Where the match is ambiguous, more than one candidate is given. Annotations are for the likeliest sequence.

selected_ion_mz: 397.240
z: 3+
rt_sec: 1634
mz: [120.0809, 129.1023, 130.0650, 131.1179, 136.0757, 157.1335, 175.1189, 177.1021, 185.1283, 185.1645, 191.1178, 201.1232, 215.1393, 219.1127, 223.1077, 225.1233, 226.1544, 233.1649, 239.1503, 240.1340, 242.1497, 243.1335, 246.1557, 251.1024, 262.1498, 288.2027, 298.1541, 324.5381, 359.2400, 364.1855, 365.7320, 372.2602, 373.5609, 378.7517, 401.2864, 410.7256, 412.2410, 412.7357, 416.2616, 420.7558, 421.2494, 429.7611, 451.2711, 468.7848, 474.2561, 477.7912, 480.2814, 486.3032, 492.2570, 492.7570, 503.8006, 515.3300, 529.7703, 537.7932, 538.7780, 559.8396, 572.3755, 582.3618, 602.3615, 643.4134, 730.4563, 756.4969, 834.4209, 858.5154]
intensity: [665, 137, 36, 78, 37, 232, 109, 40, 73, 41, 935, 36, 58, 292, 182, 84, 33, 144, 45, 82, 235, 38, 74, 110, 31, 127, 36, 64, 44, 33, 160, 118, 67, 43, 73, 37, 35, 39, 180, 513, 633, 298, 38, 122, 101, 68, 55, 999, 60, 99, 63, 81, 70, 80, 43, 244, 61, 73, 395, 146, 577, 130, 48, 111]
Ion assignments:
immonium F 120.08
y(1) 175.12
a(2) 191.12
b(2) 219.11
int(IQ) 242.15
y(2) 288.20
y(8)+++ 324.54
y(6)++ 365.73
y(9)+++ 373.56
y(3) 401.29
y(7)-H2O++ 420.76
y(7)-NH3++ 421.25
y(7)++ 429.76
y(8)-NH3++ 477.79
y(8)++ 486.30
y(4) 515.33
y(9)++ 559.84
y(5) 602.36
y(6) 730.46
y(7) 858.52
Ranked matches:
1. AFIQKSNLIR (very high)
PTMs: none
Theoretical neutral mass: 1188.6979 Da
Stretches of unproven order: none

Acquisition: The sample: run type: standard. Fragmentation | HCD. The peptides are synthetic standards.